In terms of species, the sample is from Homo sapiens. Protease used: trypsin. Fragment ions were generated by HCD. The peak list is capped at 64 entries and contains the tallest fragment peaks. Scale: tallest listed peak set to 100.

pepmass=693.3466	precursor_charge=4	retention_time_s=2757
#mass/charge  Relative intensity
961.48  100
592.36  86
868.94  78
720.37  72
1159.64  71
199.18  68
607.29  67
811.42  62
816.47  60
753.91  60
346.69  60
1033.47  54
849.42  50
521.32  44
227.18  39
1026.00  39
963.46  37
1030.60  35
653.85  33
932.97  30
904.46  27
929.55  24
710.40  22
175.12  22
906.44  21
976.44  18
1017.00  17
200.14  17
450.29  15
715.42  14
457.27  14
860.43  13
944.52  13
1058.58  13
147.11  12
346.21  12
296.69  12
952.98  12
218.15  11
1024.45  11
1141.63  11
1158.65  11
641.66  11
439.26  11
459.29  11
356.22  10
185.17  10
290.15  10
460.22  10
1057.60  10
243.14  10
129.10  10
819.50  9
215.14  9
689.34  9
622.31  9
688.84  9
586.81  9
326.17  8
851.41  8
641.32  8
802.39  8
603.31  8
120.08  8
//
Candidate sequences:
  STRDFIEGGADDSITRDDNIAAFKR 0.99
Mods: none
Formula: C116H184N36O43
Monoisotopic mass: 2769.3318 Da
Bond coverage: 17 of 24
Protein match: 2-Hydroxyacid oxidase 2 (HAO2, Q9NYQ3)
Organism: Homo sapiens
Order taken from the database: S1-D4, T15-D18, F23-K24
Labelled peaks: 120.08 imm F, 175.12 y1, 215.14 int IT, 243.14 int IE, 296.69 y5²⁺, 450.29 y3, 460.22 b4, 521.32 y4, 592.36 y5, 607.29 b5, 622.31 y17³⁺, 641.32 y18³⁺, 641.66 y18³⁺+i, 653.85 y11²⁺, 688.84 precursor-H2O⁴⁺, 710.40 y12²⁺, 720.37 b6, 753.91 y13²⁺, 811.42 y14²⁺, 849.42 b7, 860.43 y15-NH3²⁺, 868.94 y15²⁺, 904.46 y16²⁺, 906.44 b8, 932.97 y17²⁺, 961.48 y18²⁺, 963.46 b9, 976.44 b18²⁺, 1017.00 y19-H2O²⁺, 1024.45 b19-H2O²⁺, 1026.00 y19²⁺, 1033.47 b19²⁺